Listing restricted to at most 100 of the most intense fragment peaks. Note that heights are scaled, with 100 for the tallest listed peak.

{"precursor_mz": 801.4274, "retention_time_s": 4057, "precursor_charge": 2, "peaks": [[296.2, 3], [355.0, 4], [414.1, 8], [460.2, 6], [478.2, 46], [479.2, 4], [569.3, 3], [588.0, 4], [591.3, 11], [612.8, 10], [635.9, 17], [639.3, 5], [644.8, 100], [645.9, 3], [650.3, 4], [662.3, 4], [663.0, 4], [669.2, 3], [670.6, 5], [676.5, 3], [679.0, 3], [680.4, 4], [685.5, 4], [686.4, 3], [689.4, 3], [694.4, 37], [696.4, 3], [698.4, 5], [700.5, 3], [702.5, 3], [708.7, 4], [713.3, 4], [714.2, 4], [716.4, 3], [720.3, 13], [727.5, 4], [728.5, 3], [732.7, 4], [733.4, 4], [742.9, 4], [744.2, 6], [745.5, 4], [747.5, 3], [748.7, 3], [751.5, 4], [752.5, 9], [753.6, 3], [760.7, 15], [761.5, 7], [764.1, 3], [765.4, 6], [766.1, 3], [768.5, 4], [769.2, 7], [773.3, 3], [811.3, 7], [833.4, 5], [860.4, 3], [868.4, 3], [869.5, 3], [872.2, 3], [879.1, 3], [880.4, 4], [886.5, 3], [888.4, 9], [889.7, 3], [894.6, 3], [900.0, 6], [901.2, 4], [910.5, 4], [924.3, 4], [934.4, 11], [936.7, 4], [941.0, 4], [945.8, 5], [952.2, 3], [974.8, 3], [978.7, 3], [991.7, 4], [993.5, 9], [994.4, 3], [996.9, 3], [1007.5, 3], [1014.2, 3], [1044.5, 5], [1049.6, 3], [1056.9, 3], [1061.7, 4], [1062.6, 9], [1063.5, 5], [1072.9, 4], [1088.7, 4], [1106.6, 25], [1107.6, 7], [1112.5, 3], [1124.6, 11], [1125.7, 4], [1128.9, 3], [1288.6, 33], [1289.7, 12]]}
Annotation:
b3-H2O 296.2
y4-H2O 460.2
y4 478.2
y4 isotope 479.2
y5 591.3
y11-H2O++ 635.9
y11++ 644.8
b6-H2O 650.3
y12++ 694.4
y6 720.3
b7-NH3 752.5
b7-NH3 isotope 753.6
y7 833.4
y8 934.4
b9-H2O 993.5
y9-H2O 1044.5
y9 1062.6
y9 isotope 1063.5
b10-H2O 1106.6
b10 1124.6
b10 isotope 1125.7
y11 1288.6
y11 isotope 1289.7
Sequences that fit:
* ITVPEQTLEIPSM(ox)K (75%)
* ITVPEQTLEIP(ox)SMK (20%)
Localization is not certain.

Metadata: The proteins underwent trypsin digestion. Tandem mass spectra were obtained on LTQ Orbitrap Velos by means of CID fragmentation. Fragment masses are of low resolution, good to about 0.5 m/z.